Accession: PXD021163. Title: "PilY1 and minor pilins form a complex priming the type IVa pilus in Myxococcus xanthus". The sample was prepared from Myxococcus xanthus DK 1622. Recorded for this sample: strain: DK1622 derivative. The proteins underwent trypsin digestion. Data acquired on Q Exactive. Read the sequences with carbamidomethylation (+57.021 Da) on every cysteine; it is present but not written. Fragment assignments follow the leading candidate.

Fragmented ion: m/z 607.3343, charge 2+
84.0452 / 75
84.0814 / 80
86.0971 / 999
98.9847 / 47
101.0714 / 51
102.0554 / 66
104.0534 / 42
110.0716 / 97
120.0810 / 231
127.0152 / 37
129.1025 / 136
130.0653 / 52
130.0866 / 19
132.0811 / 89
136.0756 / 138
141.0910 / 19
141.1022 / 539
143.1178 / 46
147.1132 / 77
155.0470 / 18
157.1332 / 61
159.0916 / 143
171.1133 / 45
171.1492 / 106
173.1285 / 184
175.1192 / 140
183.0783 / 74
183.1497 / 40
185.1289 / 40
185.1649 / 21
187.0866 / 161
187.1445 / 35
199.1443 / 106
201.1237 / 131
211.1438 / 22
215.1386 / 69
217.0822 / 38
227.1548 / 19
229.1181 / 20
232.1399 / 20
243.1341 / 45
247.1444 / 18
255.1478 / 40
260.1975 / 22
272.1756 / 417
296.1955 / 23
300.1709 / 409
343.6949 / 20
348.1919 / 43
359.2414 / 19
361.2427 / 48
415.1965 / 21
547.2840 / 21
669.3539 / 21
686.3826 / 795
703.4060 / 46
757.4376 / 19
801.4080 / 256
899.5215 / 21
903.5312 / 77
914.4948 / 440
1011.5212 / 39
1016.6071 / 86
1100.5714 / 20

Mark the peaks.
  84.0452 Imm-E-H2O
  86.0971 Imm-L/I
  102.0554 Imm-E
  157.1332 internal-LA-CO
  159.0916 Imm-W
  175.1192 y(1)
  185.1289 internal-LA
  201.1237 internal-LD-CO
  215.1386 internal-EL-CO
  229.1181 internal-LD
  243.1341 internal-EL
  272.1756 a(2)
  300.1709 b(2)
  343.6949 y(6) 2+
  359.2414 y(3)
  415.1965 internal-WLD
  669.3539 y(6)-NH3
  686.3826 y(6)
  801.4080 y(7)
  914.4948 y(8)
  1100.5714 y(9)

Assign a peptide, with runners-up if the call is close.
1. LWLDPTELAR (prob. 99%)

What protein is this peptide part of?
Efflux transporter, HAE1 family, inner membrane component (MXAN_5032, Q1D2D6), residues 188 to 197.

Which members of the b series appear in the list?
b2.